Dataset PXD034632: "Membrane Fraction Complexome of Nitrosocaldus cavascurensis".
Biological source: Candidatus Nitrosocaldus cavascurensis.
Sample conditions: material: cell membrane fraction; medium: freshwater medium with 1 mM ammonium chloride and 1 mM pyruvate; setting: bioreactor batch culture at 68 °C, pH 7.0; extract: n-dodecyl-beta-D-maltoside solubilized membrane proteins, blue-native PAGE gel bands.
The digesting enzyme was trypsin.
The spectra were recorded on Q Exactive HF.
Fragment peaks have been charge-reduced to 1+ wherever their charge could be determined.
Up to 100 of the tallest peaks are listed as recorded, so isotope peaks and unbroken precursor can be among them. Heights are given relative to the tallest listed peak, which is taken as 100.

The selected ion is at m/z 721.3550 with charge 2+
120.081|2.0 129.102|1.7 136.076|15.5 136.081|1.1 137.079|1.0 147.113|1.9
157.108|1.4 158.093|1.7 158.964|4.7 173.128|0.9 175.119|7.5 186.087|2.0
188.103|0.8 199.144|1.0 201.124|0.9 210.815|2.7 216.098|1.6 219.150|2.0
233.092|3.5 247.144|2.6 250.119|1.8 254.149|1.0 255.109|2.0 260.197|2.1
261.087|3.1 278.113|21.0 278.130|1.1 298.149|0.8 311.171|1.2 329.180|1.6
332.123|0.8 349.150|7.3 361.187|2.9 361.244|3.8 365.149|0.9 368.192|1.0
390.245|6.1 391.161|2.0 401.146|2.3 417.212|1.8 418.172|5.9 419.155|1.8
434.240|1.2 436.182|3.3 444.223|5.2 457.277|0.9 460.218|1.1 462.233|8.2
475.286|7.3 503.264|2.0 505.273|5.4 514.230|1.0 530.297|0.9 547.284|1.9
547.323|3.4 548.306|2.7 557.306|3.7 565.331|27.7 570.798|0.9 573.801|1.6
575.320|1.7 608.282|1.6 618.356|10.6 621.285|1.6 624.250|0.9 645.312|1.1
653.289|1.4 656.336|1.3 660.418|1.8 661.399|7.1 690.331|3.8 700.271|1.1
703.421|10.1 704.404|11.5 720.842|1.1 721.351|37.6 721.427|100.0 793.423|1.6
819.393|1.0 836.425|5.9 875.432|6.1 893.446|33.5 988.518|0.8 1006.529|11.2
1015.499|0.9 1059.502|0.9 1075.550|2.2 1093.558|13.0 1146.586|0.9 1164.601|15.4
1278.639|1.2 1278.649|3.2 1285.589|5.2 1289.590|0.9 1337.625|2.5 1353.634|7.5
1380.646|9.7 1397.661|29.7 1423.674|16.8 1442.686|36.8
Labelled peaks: 175.119 y1, 390.245 y3, 505.273 y4, 618.356 y5, 836.425 y6, 893.446 y7, 1006.529 y8, 1093.558 y9, 547.284 y9(2+), 1164.601 y10, 1278.639 y11, 278.113 b2, 349.150 b3, 436.182 b4, 157.108 y1-H2O, 158.093 y1-NH3, 819.393 y6-NH3, 875.432 y7-H2O, 988.518 y8-H2O, 1075.550 y9-H2O, 1146.586 y10-H2O, 573.801 y10-H2O(2+), 261.087 b2-NH3, 332.123 b3-NH3, 418.172 b4-H2O, 419.155 b4-NH3, 250.119 a2, 721.351 p(2+), 329.180 internal ASIG, 136.076 immonium Y, 137.079 immonium Y+i
What it could be:
1. YNASIGW(diox)IDSKR, probability 90%
Modified residues: dioxidation on W7; Molecular formula: C63H96N18O21; Calculated monoisotopic mass: 1440.6997 Da; Precursor error: -3.0 ppm; Share of listed intensity explained: 37%; Bonds covered: 10 of 11; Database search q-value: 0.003; Taxon: Candidatus Nitrosocaldus; Neutral mass: 1440.695 Da; Order not fixed by the main ion series: S10-K11